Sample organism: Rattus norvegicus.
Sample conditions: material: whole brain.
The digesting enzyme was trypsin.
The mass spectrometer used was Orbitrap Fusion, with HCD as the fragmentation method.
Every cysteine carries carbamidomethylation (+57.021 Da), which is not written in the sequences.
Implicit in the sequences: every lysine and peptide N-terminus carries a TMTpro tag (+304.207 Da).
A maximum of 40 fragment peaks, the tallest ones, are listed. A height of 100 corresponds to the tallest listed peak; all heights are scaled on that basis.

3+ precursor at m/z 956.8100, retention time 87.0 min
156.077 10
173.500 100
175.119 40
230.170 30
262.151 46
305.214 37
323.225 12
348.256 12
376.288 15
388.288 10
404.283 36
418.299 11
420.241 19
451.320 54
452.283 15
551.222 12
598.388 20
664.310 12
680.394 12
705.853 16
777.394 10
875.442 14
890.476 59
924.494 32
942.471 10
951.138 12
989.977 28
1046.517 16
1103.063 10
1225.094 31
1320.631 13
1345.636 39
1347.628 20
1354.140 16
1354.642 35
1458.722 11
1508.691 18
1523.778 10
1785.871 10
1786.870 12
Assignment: DFLSCRPTEIPENDILLCESR
P(correct): 99%
Modified residues: only the fixed ones; Calculated mass: 2867.4118 Da; Precursor error: -1.3 ppm; Matched intensity: 49%; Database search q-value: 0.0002; From protein: Polybromo 1 (Pbrm1, A0A8I5ZMW9); Protein positions: 1256-1276; Measured neutral mass: 2867.408 Da
What each peak is:
156.077 10 unassigned
173.500 100 unassigned
175.119 40 y1
230.170 30 unassigned
262.151 46 y2
305.214 37 whole tag
323.225 12 unassigned
348.256 12 unassigned
376.288 15 unassigned
388.288 10 unassigned
404.283 36 unassigned
418.299 11 unassigned
420.241 19 b1
451.320 54 unassigned
452.283 15 unassigned
551.222 12 y4
598.388 20 unassigned
664.310 12 y5
680.394 12 b3
705.853 16 b9++
777.394 10 y6
875.442 14 b12++
890.476 59 y7
924.494 32 unassigned
942.471 10 unassigned
951.138 12 p-NH3+++
989.977 28 b14++
1046.517 16 b15++
1103.063 10 b16++
1225.094 31 y20++
1320.631 13 unassigned
1345.636 39 y11
1347.628 20 unassigned
1354.140 16 unassigned
1354.642 35 unassigned
1458.722 11 y12
1508.691 18 unassigned
1523.778 10 b10
1785.871 10 y15
1786.870 12 y15 M+1